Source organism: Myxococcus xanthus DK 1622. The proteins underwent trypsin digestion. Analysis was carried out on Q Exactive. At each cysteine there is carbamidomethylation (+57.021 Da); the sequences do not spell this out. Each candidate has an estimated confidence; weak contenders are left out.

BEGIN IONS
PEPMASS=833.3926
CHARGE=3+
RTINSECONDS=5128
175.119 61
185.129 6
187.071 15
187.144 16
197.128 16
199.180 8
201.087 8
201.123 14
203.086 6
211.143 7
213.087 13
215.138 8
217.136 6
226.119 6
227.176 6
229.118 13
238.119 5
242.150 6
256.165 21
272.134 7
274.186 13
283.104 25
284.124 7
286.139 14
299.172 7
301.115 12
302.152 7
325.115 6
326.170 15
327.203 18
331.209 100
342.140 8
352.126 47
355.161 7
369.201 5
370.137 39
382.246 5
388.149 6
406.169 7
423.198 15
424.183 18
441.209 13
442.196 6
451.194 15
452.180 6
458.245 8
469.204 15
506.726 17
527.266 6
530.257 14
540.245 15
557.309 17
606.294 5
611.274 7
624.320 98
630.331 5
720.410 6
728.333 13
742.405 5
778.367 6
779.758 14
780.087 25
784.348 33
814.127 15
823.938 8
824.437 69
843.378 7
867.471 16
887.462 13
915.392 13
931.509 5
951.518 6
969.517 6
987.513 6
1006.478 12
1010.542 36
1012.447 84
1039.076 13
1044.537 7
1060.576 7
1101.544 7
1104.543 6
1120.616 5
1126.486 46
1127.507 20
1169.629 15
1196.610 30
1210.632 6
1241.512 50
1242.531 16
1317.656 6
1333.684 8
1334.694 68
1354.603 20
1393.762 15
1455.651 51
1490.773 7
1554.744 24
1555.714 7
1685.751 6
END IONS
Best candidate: EGNSVAALAMVTLDNPMCPGTGHR
Confidence in the match: high, 99%
PTMs: only the fixed ones
Elemental formula: C102H168N32O35S3
Monoisotopic mass: 2497.1512 Da
Precursor mass error: +1.9 ppm
Bond coverage: 16 of 23
Source protein: FAD-binding FR-type domain-containing protein (MXAN_5336, Q1D1I7)
Protein positions: 371-394
Organism: Myxococcus xanthus
Observed mass: 2497.156 Da
Residues the ladder does not order: E1-G2, A6-A9, M10-V11, G20-T21, G22-H23
Identified fragments: y_6 at 624.320, y_9 at 1012.447, y_1 at 175.119, y_13 at 1455.651, y_11 at 1241.512, y_10 at 1126.486, b_4-H2O at 370.137, y_7 at 784.348, b_3-H2O at 283.104, AAL internal at 256.165, y_12 at 1354.603, AALA internal at 327.203, y_9 2+ at 506.726, b_5-H2O at 469.204, b_6-H2O at 540.245, b_2 at 187.071, y_8 at 915.392, y_13 2+ at 728.333, b_3 at 301.115, y_19 2+ at 1006.478, y_15 2+ at 843.378, b_7-H2O at 611.274, AMV internal at 302.152, VAA internal at 242.150, y_15 at 1685.751, b_4 at 388.149, y_5 at 527.266, y_3 at 369.201